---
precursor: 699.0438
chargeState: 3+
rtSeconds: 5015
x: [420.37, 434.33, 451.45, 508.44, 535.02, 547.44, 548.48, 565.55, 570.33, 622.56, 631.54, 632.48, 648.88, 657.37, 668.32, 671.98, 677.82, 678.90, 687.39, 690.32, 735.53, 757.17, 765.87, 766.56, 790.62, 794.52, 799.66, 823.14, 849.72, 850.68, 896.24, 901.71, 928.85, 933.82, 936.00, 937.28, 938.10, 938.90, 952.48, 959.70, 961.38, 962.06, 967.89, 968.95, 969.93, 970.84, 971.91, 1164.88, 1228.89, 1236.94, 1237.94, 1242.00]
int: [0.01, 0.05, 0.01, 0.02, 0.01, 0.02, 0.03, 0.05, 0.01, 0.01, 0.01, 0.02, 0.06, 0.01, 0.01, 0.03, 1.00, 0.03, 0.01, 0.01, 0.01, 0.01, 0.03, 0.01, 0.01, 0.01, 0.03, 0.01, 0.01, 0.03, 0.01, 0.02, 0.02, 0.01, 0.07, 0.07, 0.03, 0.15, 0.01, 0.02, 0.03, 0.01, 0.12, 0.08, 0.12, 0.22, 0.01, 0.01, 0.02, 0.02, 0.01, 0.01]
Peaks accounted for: 799.66: y5+; 850.68: b4+; 648.88: b7++ +W[+31.9898]VE
Suggested sequence: [+304.2071]-FLREW[+31.9898]VESM[+15.9949]GGK[+304.2071] 0.35; or something else 0.65
Precursor neutral mass: 2094.110 Da

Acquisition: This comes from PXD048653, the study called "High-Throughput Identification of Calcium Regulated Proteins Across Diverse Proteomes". Taxon: Homo sapiens. The sample: strain: HEK293T; material: cell lysate, soluble fraction after heating; treatment: thermal gradient 42-62 °C (PISA). The enzyme used for digestion was trypsin. Setup: Orbitrap Eclipse, CID. The fragment scans are low resolution (about ±0.5 m/z).